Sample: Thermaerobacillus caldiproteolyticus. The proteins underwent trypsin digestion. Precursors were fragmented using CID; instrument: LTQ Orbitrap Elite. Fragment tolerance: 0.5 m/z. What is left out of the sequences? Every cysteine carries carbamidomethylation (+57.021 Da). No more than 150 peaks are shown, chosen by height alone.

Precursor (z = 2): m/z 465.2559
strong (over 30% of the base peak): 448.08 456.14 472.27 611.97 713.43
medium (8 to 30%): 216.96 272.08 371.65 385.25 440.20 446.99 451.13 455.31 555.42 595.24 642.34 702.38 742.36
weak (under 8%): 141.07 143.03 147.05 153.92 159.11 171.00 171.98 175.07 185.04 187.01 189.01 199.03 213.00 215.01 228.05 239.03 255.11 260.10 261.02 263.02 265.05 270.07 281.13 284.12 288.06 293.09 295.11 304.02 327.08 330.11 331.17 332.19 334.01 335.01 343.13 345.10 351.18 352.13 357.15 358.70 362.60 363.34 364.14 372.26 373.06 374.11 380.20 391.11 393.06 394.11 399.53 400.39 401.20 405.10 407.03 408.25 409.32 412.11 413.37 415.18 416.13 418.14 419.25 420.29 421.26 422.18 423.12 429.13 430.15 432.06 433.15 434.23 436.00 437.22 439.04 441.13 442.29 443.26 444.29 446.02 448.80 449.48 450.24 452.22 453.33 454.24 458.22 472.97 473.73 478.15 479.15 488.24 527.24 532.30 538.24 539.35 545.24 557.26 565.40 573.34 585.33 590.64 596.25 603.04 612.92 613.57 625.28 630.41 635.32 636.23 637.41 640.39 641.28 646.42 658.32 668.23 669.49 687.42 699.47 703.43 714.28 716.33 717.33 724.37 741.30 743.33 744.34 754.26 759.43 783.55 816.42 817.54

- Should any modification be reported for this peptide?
  No, there is none to report.

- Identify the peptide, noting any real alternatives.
  SEAGISLPR (99%)

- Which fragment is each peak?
  175.07 y1 +R, 272.08 y2 +P, 385.25 y3 +L, 472.27 y4 +S, 585.33 y5 +I, 642.34 y6 +G, 713.43 y7 +A, 216.96 b2 +SE, 288.06 b3 +A, 345.10 b4 +G, 458.22 b5 +I, 545.24 b6 +S, 658.32 b7 +L, 455.31 y4-NH3, 327.08 b4-H2O, 440.20 b5-H2O, 527.24 b6-H2O, 640.39 b7-H2O, 189.01 a2, 456.14 parent-H2O^2, 441.13 b5-H2O isotope, 714.28 y7 isotope

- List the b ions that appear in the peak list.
  b2, b3, b4, b5, b6 and b7.

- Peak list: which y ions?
  y1, y2, y3, y4, y5, y6 and y7.